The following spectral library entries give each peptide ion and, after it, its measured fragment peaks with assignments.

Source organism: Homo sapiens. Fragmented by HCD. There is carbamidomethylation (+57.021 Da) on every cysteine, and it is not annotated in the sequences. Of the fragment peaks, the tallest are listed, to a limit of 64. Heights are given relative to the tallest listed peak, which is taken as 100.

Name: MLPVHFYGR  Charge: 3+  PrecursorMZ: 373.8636
110.071  75.8 = imm(H); 112.087  3.4 = imm(R-NH3); 115.086  2.7; 116.071  2.7
120.081  34.5 = imm(F); 124.076  11.4; 124.112  3.5; 129.102  2.5
130.065  2.0; 132.048  2.4; 136.076  10.5 = imm(Y); 143.118  2.5
158.092  5.8 = y1-NH3; 166.061  6.5; 169.133  50.2 = PV-CO internal; 170.060  2.0
172.108  3.2; 172.115  61.7; 175.119  20.0 = y1; 181.133  2.6
183.149  3.6 = LP-CO internal; 187.090  10.3; 197.129  7.3 = PV internal; 209.140  2.5 = VH-CO internal
211.144  3.4 = LP internal; 212.119  2.0; 215.085  2.1; 215.113  6.8 = y2-NH3
215.122  6.1; 217.137  95.1 = a2; 220.108  2.7; 232.140  15.4 = y2
237.134  12.4 = VH internal; 243.116  6.0; 245.131  5.8 = b2; 247.119  2.8
257.139  15.3 = HF-CO internal; 265.129  7.5; 283.144  12.2 = FY-CO internal; 285.134  17.1 = HF internal
311.139  3.6 = FY internal; 312.137  2.6; 334.187  8.0 = PVH internal; 340.169  11.3 = y5++
345.159  2.0; 378.176  6.7 = y3-NH3; 384.204  2.8 = VHF internal; 393.251  2.3
395.203  50.7 = y3; 411.242  12.2; 412.199  2.3; 430.187  2.2
439.237  28.3; 441.237  1.8; 448.196  2.2 = HFY internal; 453.260  2.4
507.233  2.2; 525.246  3.4 = y4-NH3; 542.271  100.0 = y4; 662.305  3.8 = y5-NH3
679.330  57.1 = y5; 778.397  15.7 = y6; 788.381  1.9; 875.452  2.9 = y7
Conf.: almost certain